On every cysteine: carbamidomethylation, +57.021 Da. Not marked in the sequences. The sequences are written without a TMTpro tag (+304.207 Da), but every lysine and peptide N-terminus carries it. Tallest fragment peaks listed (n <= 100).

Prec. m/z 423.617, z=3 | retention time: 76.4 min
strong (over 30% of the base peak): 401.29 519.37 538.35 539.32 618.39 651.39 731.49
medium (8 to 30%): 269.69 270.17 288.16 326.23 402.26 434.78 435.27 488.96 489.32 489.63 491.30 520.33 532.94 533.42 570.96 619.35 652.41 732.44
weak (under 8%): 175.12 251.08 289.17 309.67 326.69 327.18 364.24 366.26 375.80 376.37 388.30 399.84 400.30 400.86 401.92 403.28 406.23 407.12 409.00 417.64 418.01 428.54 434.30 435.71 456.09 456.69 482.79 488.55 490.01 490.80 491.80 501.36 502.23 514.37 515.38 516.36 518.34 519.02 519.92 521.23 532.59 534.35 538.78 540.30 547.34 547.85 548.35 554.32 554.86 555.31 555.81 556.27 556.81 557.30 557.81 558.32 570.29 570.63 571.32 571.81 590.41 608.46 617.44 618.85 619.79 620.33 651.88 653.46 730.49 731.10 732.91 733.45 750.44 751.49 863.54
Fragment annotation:
y1+ +R: 175.12
y2+ +L: 288.16
y3+ +L: 401.29
y4+ +H: 538.35
y4++: 269.69
y5+ +L: 651.39
y5++: 326.23
y6+ +V: 750.44
y6++: 375.80
y7+ +L: 863.54
b1+ +T: 406.23
b2+ +L: 519.37
b3+ +V: 618.39
b4+ +L: 731.49
b4++: 366.26
b5++ +H: 434.78
b7++ +LL: 547.85
b2-H2O+: 501.36
a3+: 590.41
a2+ or b6++: 491.30
b1+ isotope: 407.12
b2-H2O+ isotope: 502.23
b4+ isotope: 732.44
y6+ isotope: 751.49
Top candidate: TLVLHLLR, 0.99
Explained intensity: 60%
Bonds covered: 7 of 7
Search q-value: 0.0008
Protein: ADAM metallopeptidase domain 7 (ADAM7, A0A5K1VF20)
Residues: 69-76
Observed mass: 1267.829 Da
Residues whose order the peaks leave open: none

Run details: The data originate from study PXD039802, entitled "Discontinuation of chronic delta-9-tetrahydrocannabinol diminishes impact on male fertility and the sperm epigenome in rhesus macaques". The specimen is from Macaca mulatta. Digest: trypsin. Tandem mass spectra were obtained on Orbitrap Fusion. MS2 resolution: low (0.5 m/z tolerance).